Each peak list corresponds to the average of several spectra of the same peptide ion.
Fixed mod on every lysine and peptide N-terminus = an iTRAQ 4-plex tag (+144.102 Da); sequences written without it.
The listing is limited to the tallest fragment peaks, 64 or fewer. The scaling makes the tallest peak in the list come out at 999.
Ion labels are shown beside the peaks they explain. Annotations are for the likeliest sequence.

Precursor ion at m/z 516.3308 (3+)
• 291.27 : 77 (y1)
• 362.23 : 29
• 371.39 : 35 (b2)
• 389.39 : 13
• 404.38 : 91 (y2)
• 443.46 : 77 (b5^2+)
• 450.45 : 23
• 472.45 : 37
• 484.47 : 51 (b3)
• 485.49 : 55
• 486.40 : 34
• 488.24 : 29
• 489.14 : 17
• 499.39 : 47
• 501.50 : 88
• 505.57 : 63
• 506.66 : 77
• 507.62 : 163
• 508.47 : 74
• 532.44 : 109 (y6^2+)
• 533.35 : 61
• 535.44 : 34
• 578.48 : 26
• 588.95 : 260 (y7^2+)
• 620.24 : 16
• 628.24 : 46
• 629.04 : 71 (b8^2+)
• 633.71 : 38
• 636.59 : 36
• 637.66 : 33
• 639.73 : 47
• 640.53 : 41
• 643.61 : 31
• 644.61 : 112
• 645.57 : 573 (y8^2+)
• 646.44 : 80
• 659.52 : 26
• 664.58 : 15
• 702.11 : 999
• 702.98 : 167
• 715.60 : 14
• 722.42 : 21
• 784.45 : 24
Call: LLIEKEELK
Confidence in the match: high
Molecular formula: C63[13C]9H127N14[15N]3O19 | Bonds covered: 6 of 8 | Protein: Beta carbonic anhydrase 1, chloroplastic (BCA1, P27140) | Position in protein: 93-101 | Taxon: Arabidopsis thaliana | Order not fixed by the main ion series: E4-K5

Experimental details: Organism: Arabidopsis thaliana. How were the ions fragmented? By CID. Low-resolution MS/MS; allow 0.5 m/z on fragment masses.